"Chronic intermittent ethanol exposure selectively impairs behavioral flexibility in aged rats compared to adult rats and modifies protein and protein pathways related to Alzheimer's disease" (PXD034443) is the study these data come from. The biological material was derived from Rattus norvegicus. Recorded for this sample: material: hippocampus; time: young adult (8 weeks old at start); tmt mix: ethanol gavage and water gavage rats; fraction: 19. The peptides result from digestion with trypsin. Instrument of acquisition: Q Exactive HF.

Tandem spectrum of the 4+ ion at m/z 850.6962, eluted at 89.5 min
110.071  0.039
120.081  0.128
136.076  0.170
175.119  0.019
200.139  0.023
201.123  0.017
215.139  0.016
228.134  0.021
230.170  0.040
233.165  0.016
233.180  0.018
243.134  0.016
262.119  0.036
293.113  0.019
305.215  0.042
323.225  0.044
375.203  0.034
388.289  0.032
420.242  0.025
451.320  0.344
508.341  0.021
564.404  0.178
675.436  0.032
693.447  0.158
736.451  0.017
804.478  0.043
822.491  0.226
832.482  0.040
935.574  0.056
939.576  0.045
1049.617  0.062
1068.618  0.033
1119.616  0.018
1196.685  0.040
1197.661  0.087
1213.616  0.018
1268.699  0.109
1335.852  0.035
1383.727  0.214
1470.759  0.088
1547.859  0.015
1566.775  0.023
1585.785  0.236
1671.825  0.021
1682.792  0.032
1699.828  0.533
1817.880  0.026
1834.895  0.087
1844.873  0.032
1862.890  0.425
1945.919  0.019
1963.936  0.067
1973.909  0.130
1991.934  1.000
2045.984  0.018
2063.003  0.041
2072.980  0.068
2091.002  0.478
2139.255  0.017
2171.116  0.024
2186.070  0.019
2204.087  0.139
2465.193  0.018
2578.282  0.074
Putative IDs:
1) (tmtpro)-SK(tmtpro)DEEADSDNYEVLFNLEELK(tmtpro) (0.99)
Matched intensity: 91%
Cleavages seen: 18 of 20
Protein's organism: Rattus norvegicus
Neutral mass: 3398.756 Da
Assignments:
1991.934: b12
1699.828: b10
2091.002: b13
1862.890: b11
451.320: y1
1585.785: b9
822.491: y4
1383.727: b7
564.404: y2
136.076: imm. Y
693.447: y3
2204.087: b14
1973.909: b12-H2O
120.081: imm. F
1268.699: b6
1470.759: b8
1197.661: b5
1834.895: a11
2578.282: b17
2072.980: b13-H2O
1963.936: a12
1049.617: y6
935.574: y5
939.576: b3
804.478: y4-H2O
305.215: whole tag
2063.003: a13
1196.685: y7
262.119: internal-FN
375.203: internal-LFN
1068.618: b4
1844.873: b11-H2O
675.436: y3-H2O
1682.792: b10-NH3
200.139: internal-NL-CO
1671.825: a10
228.134: internal-NL
293.113: internal-YE
2186.070: b14-H2O
2465.193: b16
215.139: internal-LE-CO
243.134: internal-LE